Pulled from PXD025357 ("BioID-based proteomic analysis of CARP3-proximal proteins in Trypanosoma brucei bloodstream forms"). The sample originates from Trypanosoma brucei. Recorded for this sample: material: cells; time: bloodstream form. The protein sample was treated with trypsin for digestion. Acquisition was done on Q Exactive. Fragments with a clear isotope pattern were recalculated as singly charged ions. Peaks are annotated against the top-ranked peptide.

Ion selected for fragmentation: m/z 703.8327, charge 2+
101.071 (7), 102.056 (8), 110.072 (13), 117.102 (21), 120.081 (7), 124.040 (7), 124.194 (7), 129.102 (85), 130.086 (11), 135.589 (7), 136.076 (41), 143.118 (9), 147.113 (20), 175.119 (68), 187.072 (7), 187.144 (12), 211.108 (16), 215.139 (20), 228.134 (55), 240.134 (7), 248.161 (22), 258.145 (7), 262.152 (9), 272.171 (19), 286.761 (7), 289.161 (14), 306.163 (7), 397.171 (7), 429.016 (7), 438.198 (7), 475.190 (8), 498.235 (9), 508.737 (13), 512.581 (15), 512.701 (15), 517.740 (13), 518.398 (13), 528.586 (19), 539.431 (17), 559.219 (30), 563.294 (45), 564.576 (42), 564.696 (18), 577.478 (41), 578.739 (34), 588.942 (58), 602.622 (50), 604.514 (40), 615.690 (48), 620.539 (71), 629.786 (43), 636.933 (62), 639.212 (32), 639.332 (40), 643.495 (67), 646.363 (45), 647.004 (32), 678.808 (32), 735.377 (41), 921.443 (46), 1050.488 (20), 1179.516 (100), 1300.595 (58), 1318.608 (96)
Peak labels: 175.119: y1, 563.294: y4, 735.377: y6, 921.443: y8, 1050.488: y9, 1179.516: y10, 228.134: b2, 211.108: b2-NH3, 101.071: Q immonium, 102.056: E immonium, 136.076: Y immonium
Best match: VQEEGETAPQYR [99%]
Modifications: none
Theoretical neutral mass: 1405.6474 Da
Precursor error: +2.5 ppm
Bonds covered: 6 of 11
Observed mass: 1405.651 Da